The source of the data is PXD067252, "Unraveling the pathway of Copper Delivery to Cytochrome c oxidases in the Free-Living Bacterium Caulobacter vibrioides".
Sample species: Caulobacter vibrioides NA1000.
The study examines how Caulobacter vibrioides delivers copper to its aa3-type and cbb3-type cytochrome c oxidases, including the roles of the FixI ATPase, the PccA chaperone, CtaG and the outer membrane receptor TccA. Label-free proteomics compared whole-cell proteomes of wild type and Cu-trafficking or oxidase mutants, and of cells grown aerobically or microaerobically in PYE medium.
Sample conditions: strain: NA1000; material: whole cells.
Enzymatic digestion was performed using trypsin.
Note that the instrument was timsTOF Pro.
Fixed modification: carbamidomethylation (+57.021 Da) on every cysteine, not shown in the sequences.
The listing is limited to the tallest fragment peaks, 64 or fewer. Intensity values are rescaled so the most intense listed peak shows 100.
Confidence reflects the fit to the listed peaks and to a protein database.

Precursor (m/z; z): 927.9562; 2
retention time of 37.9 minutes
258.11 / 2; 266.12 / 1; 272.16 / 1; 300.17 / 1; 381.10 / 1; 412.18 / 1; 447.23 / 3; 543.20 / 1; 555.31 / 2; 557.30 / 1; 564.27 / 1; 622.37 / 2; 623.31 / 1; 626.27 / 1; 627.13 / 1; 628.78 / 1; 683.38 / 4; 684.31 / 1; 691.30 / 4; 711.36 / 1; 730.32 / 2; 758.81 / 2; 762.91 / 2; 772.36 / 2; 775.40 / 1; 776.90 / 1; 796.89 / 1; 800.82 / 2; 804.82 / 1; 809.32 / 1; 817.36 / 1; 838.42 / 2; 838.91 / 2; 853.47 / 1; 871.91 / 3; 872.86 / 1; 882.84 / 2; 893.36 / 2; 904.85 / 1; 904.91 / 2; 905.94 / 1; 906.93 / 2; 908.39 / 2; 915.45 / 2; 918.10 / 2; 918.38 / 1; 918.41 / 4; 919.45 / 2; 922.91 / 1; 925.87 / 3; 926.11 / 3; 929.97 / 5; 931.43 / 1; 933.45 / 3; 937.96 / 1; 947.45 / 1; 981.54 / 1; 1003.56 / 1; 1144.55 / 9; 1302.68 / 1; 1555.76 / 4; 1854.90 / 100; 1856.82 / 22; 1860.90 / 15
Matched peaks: p at 1854.90, y10 at 1144.55, y6 at 691.30, y13 at 1555.76, b3 at 447.23, p-NH3^2 at 919.45, y8-NH3 at 915.45, y10-NH3^2 at 564.27, b5 at 711.36, y11^2 at 623.31, b2 at 300.17
Plausible peptides:
1. LWFYTPDKLSQEDGR, 90%
Modifications: none
Chemical formula: C85H123N21O26
Matched intensity: 50%
Cleavages seen: 5 of 14
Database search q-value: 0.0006
Residues whose order the peaks leave open: L1-W2, P6-L9, S10-R15